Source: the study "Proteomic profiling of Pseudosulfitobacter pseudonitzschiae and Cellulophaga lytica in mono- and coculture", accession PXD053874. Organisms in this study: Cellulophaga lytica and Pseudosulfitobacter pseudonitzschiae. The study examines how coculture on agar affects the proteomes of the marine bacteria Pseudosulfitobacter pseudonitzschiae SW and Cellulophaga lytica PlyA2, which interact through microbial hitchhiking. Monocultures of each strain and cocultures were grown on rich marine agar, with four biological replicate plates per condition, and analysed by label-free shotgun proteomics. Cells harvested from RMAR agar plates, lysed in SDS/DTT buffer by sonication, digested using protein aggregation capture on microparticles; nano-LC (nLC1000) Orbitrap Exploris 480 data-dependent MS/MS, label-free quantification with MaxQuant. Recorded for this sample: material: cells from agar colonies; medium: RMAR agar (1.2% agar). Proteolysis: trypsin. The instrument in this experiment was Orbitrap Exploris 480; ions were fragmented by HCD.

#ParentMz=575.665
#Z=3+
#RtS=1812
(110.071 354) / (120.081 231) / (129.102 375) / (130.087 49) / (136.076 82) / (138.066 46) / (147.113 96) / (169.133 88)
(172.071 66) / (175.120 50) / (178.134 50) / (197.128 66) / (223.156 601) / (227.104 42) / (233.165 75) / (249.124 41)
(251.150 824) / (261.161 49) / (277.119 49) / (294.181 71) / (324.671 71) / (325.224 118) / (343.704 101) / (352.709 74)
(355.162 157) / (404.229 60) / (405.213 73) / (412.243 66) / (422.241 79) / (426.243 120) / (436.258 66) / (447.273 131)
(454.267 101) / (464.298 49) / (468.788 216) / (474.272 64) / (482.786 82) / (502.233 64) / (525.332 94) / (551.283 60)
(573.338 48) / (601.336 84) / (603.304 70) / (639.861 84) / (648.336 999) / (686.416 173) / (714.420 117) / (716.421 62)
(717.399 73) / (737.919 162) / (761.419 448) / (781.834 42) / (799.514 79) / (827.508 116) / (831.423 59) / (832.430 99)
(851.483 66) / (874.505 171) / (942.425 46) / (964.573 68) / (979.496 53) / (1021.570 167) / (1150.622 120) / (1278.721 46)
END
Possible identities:
- HLPVKEFILPEQFK	confident
Modified residues: none; Formula: C84H129N19O20; Bonds covered: 11 of 13; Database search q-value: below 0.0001; From protein: Lipoyl synthase (lipA, F0RAN0); Species: Cellulophaga lytica
Annotated peaks: [(147.11, "y_1"), (294.18, "y_2"), (422.24, "y_3"), (551.28, "y_4"), (648.34, "y_5"), (324.67, "y_5²⁺"), (761.42, "y_6"), (874.51, "y_7"), (1021.57, "y_8"), (1150.62, "y_9"), (1278.72, "y_10"), (639.86, "y_10²⁺"), (737.92, "y_12²⁺"), (251.15, "b_2"), (447.27, "b_4"), (352.71, "b_6²⁺"), (851.48, "b_7"), (426.24, "b_7²⁺"), (964.57, "b_8"), (482.79, "b_8²⁺"), (129.10, "y_1-H2O"), (130.09, "y_1-NH3"), (404.23, "y_3-H2O"), (405.21, "y_3-NH3"), (343.70, "b_6-H2O²⁺"), (474.27, "b_8-NH3²⁺"), (223.16, "a_2"), (169.13, "internal PV-CO"), (197.13, "internal PV"), (227.10, "internal PE"), (233.17, "internal FI-CO"), (249.12, "internal EF-CO"), (261.16, "internal FI"), (277.12, "internal EF"), (325.22, "internal PVK"), (355.16, "internal PEQ"), (454.27, "internal PVKE"), (502.23, "internal PEQF"), (601.34, "internal PVKEF"), (714.42, "internal PVKEFI"), (110.07, "imm H"), (120.08, "imm F")]